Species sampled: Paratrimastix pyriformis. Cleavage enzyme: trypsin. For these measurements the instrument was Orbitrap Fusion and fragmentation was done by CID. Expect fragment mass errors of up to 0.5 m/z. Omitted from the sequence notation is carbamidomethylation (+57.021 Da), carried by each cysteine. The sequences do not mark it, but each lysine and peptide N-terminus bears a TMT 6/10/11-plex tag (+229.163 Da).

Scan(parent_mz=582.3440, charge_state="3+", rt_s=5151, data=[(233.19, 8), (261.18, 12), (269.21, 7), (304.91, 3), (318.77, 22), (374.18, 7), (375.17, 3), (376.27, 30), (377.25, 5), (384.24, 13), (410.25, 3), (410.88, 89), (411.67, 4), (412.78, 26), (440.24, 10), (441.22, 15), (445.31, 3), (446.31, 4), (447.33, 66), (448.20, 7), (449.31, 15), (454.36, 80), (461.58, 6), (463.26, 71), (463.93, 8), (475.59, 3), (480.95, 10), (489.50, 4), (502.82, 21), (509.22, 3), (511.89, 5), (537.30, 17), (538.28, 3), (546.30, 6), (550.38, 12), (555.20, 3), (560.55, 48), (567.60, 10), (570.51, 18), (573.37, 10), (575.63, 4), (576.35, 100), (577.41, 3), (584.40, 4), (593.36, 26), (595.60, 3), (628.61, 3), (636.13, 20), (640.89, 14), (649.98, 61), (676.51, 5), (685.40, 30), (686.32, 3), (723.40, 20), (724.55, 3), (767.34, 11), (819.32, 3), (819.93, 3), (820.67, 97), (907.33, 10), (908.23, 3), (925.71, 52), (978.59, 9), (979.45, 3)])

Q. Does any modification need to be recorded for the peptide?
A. No, none to report.

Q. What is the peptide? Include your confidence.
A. VAHVMGTPYLAK - 99%

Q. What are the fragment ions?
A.
b(3)++: 269.21
b(4)++: 318.77
y(1)+: 376.27
y(1)+ 13C: 377.25
b(5)++: 384.24
y(5)++: 410.88
b(6)++: 412.78
y(2)+: 447.33
y(2)+ 13C: 448.20
y(10)+++: 449.31
b(7)-H2O++: 454.36
y(6)++: 461.58
b(7)++: 463.26
y(7)-H2O++: 480.95
b(8)-H2O++: 502.82
b(8)++: 511.89
b(3)+: 537.30
b(3)+ 13C: 538.28
y(3)+: 560.55
parent-H2O+++: 576.35
b(9)++: 593.36
b(10)-H2O++: 640.89
b(10)++: 649.98
b(11)++: 685.40
y(4)+: 723.40
y(4)+ 13C: 724.55
b(5)+: 767.34
y(5)+: 820.67
b(7)+: 925.71
y(7)+: 978.59
y(7)+ 13C: 979.45